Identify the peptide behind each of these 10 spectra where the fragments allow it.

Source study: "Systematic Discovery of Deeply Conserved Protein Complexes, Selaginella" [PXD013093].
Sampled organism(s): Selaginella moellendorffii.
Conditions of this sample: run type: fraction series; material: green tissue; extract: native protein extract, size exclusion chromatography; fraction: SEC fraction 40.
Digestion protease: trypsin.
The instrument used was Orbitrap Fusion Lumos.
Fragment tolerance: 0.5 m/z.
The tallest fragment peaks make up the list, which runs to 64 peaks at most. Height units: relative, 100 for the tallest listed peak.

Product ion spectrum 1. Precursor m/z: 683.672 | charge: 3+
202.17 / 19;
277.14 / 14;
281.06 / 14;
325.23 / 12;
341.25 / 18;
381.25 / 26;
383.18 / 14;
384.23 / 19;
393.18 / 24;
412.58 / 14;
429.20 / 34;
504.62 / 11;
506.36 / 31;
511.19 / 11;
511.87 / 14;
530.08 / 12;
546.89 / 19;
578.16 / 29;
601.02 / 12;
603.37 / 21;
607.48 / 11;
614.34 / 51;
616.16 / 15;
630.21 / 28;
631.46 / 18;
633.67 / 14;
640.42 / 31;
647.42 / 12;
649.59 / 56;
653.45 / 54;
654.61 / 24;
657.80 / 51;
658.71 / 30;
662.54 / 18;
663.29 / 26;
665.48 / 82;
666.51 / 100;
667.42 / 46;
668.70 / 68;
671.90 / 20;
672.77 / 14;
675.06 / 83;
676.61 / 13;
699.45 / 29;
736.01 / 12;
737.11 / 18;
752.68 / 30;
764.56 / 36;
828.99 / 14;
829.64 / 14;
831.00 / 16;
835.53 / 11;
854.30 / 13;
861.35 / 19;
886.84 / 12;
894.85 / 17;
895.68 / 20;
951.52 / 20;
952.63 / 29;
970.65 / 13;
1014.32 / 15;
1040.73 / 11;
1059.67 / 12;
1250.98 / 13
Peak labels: 649.59: b12(2+); 653.45: y5; 506.36: y4; 640.42: b12-H2O(2+); 752.68: y6; 393.18: y3; 654.61: y5 M+1; 951.52: b8-H2O or y17-H2O(2+); 894.85: b16(2+) or y8; 511.87: b9-H2O(2+); 277.14: b2; 828.99: b15(2+); 412.58: y7(2+); 1040.73: b9
Call: EFLHVDDLADAAVFLMDK, secure, 99%

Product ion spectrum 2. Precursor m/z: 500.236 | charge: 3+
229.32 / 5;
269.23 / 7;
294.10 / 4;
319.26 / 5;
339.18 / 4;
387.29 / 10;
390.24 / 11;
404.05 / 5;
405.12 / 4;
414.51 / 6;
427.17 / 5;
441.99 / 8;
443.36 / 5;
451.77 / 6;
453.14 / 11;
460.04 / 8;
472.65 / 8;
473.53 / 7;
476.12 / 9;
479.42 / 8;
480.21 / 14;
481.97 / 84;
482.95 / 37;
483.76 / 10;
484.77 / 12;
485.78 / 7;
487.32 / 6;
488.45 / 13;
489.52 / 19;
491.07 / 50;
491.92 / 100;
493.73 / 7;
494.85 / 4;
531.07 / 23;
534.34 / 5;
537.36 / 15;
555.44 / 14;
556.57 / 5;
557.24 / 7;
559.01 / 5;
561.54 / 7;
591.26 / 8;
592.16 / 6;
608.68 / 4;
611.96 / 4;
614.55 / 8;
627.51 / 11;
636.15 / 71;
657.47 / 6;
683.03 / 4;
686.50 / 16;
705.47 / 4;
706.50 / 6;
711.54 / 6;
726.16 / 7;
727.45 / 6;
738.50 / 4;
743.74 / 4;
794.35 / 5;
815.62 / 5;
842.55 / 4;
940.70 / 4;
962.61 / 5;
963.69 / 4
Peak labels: 481.97: b8(2+); 636.15: y11(2+); 537.36: y5; 555.44: b9(2+); 453.14: y8-H2O(2+); 390.24: y4; 591.26: b10(2+); 472.65: b8-H2O(2+); 794.35: y7; 962.61: b8; 319.26: y3; 705.47: b6
Call: LDPHIEEQM[+15.9949]ASGR, favoured, 80%

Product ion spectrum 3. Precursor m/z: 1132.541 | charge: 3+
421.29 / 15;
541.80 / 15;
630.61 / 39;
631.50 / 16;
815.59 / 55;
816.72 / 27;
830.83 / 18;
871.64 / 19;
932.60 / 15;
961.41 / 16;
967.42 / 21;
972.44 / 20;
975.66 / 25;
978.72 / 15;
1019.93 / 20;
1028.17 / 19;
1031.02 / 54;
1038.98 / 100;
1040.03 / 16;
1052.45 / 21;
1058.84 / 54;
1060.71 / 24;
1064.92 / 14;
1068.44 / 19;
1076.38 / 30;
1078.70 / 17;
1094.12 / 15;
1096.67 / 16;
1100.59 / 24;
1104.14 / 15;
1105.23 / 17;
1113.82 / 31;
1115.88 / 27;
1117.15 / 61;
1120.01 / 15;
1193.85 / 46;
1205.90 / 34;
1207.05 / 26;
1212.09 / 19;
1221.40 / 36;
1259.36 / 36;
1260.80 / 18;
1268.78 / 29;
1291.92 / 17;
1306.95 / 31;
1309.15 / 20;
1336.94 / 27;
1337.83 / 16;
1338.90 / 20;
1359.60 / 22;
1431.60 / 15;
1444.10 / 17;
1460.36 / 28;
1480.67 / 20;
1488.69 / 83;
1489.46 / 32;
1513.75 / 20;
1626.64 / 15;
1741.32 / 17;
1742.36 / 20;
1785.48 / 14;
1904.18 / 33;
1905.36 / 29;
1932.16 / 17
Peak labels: 815.59: y8; 1058.84: y11; 1193.85: a11; 630.61: y6; 1259.36: y23-H2O(2+); 1205.90: y12; 1904.18: b17; 1306.95: y13; 1905.36: b17 M+1; 816.72: y8 M+1; 1336.94: b12; 1207.05: y12 M+1; 975.66: b9; 1932.16: y17; 631.50: y6 M+1; 1337.83: b12 M+1; 1431.60: y25(2+)
Call: VALHGGYYNFVDGAFEYWTFGADGKPGEISK, probable, 90%

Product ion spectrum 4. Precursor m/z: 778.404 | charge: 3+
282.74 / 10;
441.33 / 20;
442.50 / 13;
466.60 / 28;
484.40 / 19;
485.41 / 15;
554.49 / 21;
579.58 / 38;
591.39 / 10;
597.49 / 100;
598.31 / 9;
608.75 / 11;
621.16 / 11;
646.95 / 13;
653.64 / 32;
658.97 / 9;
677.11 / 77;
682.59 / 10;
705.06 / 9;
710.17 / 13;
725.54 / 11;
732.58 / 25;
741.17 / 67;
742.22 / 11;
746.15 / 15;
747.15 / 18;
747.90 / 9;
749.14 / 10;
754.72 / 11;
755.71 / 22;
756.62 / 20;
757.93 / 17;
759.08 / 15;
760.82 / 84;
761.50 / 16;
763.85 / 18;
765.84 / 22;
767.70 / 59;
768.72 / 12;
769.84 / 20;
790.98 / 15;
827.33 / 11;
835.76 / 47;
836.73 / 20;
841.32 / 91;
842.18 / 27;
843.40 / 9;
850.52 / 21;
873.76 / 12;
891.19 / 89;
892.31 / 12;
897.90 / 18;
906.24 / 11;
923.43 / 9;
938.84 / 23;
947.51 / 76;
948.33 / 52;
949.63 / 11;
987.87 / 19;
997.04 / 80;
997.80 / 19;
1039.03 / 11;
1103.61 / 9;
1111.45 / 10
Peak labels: 841.32: y16(2+); 677.11: y13(2+); 741.17: y14(2+); 653.64: b6; 554.49: b5; 441.33: b4; 710.17: b14-H2O(2+); 754.72: b7; 682.59: y6
Call: [+42.0106]-ADIVLVTVQGGGHFNTGM[+15.9949]LFAK, probable, 90%

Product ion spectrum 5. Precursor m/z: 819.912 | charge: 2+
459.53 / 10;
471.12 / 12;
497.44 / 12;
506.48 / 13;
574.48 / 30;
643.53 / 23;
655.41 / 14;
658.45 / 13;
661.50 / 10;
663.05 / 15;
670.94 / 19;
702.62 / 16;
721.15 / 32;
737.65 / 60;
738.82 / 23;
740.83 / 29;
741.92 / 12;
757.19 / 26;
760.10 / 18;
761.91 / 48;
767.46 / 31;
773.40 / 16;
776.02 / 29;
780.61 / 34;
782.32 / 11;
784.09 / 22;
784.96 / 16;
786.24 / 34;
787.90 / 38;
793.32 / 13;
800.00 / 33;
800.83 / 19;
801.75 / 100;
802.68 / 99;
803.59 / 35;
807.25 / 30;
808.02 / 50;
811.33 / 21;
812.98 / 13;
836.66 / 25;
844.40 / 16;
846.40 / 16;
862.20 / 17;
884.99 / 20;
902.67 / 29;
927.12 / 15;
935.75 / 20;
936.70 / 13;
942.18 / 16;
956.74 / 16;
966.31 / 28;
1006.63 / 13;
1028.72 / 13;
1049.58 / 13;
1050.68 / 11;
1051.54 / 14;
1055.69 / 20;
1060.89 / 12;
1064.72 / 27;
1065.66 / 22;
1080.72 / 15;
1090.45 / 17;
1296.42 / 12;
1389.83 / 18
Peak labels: 737.65: y6; 574.48: y5; 902.67: b9; 1064.72: y9; 836.66: y7; 738.82: y6 M+1; 811.33: precursor-H2O(2+); 935.75: y8; 1389.83: b13-H2O; 936.70: y8 M+1; 459.53: y4
Call: IGEAGFEVVYDINGR, probable, 90%

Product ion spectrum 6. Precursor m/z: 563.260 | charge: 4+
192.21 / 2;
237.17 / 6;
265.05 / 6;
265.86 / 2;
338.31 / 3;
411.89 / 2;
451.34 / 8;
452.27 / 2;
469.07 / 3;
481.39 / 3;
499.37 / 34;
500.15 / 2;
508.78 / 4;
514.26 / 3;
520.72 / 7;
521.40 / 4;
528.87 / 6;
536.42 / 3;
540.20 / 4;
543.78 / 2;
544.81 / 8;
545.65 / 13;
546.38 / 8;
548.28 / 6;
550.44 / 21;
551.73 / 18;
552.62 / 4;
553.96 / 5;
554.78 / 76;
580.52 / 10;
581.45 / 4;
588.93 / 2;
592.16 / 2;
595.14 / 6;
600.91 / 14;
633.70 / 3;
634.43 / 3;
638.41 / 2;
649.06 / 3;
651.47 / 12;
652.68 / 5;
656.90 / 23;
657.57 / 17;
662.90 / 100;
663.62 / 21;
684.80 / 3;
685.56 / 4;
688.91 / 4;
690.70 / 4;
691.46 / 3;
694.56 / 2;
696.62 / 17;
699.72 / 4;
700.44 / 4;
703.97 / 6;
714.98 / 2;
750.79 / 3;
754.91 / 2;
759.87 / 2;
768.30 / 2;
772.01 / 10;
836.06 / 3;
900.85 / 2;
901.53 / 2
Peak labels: 662.90: y17(3+); 696.62: y18(3+); 657.57: b12(2+); 600.91: y15(3+) or b16(3+); 580.52: y4; 265.05: b2; 237.17: a2; 581.45: y4 M+1; 338.31: y2
Call: YTSVTNNHAHTSNNEELYR, secure, 99%

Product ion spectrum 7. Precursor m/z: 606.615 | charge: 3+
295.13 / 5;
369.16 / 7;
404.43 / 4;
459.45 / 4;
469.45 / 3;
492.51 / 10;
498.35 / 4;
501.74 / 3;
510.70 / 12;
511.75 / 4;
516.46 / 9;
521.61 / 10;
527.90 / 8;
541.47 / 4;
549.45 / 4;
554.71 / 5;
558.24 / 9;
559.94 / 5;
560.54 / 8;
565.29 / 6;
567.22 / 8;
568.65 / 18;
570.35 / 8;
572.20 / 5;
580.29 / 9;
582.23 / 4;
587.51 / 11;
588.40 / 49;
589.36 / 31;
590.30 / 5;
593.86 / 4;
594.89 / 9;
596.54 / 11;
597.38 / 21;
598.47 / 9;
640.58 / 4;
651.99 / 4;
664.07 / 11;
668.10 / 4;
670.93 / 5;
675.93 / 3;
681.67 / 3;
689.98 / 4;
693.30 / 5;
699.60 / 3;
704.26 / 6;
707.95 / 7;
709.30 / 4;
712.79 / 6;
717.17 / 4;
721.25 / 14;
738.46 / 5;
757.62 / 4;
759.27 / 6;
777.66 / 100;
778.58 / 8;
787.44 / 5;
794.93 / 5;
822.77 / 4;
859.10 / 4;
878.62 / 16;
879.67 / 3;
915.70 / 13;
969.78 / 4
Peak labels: 777.66: y14(2+); 588.40: b5-H2O or b10(2+); 721.25: b6; 549.45: y10(2+)
Call: TYNNIDLNLDADHGDK, probable, 90%

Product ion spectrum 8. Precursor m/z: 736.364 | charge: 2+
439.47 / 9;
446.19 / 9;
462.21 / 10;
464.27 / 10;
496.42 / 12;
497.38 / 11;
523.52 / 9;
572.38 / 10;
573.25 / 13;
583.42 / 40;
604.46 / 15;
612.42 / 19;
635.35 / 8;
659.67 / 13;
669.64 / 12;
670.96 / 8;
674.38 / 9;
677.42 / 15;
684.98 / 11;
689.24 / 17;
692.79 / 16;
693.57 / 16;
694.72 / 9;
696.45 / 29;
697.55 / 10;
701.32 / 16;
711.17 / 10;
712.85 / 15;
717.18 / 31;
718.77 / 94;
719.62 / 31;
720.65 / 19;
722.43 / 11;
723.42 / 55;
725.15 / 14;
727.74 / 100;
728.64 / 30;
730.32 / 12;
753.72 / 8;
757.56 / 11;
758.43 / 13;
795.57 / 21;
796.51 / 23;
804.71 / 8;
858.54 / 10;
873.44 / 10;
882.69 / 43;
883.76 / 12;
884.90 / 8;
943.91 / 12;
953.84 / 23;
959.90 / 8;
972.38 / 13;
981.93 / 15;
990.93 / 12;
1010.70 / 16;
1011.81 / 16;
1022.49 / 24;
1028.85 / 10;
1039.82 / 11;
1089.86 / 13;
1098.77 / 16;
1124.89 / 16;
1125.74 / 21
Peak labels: 727.74: precursor-H2O(2+); 882.69: y8; 583.42: y5; 696.45: y6; 953.84: y9; 795.57: y7; 1124.89: y11; 1010.70: y10; 677.42: b7; 758.43: b8-H2O; 573.25: b6-NH3; 883.76: y8 M+1; 496.42: y4; 572.38: b6-H2O; 697.55: y6 M+1; 462.21: b4; 439.47: y3
Call: SPYNGASVLSGTYR, secure, 99%

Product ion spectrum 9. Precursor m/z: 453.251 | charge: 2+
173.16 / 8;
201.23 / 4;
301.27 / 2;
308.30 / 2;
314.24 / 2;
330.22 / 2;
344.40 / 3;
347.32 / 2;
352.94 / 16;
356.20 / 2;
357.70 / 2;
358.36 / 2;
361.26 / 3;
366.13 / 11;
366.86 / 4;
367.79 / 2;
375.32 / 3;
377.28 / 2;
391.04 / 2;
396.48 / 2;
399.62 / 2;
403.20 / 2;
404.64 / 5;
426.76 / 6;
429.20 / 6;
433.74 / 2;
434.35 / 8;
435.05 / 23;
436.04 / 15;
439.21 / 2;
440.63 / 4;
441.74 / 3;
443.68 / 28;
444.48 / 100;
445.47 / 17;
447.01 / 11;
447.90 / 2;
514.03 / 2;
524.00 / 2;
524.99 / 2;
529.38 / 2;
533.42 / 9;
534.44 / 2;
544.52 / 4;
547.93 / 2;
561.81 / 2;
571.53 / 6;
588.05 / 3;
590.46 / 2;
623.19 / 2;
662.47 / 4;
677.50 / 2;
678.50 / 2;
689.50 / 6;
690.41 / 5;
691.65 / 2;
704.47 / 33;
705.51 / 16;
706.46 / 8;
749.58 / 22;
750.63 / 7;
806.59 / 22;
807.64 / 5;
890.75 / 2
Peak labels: 444.48: precursor-H2O(2+); 749.58: y7; 806.59: y8; 533.42: y5; 434.35: y4; 750.63: y7 M+1; 807.64: y8 M+1; 662.47: y6; 375.32: y7(2+); 347.32: y3; 534.44: y5 M+1; 330.22: y3-NH3
Call: VGSEVSSLK, secure, 99%

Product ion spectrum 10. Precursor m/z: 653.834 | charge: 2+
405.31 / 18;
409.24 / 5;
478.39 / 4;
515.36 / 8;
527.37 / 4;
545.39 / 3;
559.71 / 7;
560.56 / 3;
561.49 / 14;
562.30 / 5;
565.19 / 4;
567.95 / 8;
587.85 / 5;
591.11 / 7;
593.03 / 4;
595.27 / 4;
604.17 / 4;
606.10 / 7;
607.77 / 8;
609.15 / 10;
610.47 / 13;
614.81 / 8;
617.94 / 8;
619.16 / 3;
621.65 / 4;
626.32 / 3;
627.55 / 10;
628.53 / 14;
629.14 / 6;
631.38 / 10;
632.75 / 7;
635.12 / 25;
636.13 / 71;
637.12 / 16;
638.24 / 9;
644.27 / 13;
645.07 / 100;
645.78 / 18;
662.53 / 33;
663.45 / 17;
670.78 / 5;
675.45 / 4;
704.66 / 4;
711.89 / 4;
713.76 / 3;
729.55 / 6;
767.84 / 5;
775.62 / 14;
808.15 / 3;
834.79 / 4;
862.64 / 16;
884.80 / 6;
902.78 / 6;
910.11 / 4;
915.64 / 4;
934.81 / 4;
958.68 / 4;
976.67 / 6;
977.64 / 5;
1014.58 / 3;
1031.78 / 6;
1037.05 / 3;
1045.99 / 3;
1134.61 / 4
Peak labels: 645.07: precursor-H2O(2+); 662.53: y6; 405.31: y3; 663.45: y6 M+1; 862.64: y8; 561.49: y5; 775.62: y7; 628.53: b7-NH3; 627.55: b7-H2O; 515.36: b6-NH3; 567.95: y11(2+); 976.67: y9; 729.55: b8-NH3; 1031.78: b11; 562.30: y5 M+1; 958.68: y9-H2O; 1014.58: b11-NH3
Call: ATGTNSITGVETR, secure, 99%